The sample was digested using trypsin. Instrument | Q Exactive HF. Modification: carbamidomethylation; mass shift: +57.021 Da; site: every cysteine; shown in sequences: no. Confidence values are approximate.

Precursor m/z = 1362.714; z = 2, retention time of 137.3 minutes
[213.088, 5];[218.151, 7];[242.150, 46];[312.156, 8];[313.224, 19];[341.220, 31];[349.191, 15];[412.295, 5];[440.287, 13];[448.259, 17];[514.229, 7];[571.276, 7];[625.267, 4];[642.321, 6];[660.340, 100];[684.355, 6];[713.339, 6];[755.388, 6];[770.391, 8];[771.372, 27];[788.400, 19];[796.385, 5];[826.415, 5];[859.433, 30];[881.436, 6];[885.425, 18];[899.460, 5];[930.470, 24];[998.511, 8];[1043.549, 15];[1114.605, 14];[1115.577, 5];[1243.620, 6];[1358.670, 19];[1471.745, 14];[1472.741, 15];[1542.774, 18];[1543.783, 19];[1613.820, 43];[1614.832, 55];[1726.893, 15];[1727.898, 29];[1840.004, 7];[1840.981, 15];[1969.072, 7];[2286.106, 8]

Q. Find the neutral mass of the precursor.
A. Taking the proton mass 1.00728 off the m/z and then multiplying by 2 gives 2723.413 Da.

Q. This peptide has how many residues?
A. Length: 28 residues.

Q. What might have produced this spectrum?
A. GLAVVSDDGALIAAIDEALAAQPDVMAK [0.99]

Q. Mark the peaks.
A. int(PD) = 213.09 | y2 = 218.15 | b3 = 242.15 | int(PDV) = 312.16 | a4 = 313.22 | b4 = 341.22 | y3 = 349.19 | a5 = 412.30 | b5 = 440.29 | y4 = 448.26 | int(PDVMA) = 514.23 | y6-18 = 642.32 | y6 = 660.34 | y7-18 = 770.39 | y7-17 = 771.37 | y7 = 788.40 | b9-18 = 796.39 | y8 = 859.43 | b10 = 885.43 | y9 = 930.47 | b11 = 998.51 | y10 = 1043.55 | y11 = 1114.61 | y12 = 1243.62 | y13 = 1358.67 | y14 = 1471.75 | y14 13C = 1472.74 | y15 = 1542.77 | y15 13C = 1543.78 | y16 = 1613.82 | y16 13C = 1614.83 | y17 = 1726.89 | y17 13C = 1727.90 | y18 = 1840.00

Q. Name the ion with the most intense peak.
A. The ion observed at m/z 660.340 is y6. It represents the last 6 residues (PDVMAK), charge 1+.

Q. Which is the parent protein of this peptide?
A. Aspartyl/glutamyl-tRNA(Asn/Gln) amidotransferase subunit B (gatB, A0AAJ5VEL0, Microbacterium maritypicum), residues 438 to 465.

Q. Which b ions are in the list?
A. b3, b4, b5, b10 and b11.

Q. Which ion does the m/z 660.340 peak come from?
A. Ion: y6. m/z: 660.340. Corresponds to the last 6 residues (PDVMAK), charge 1+.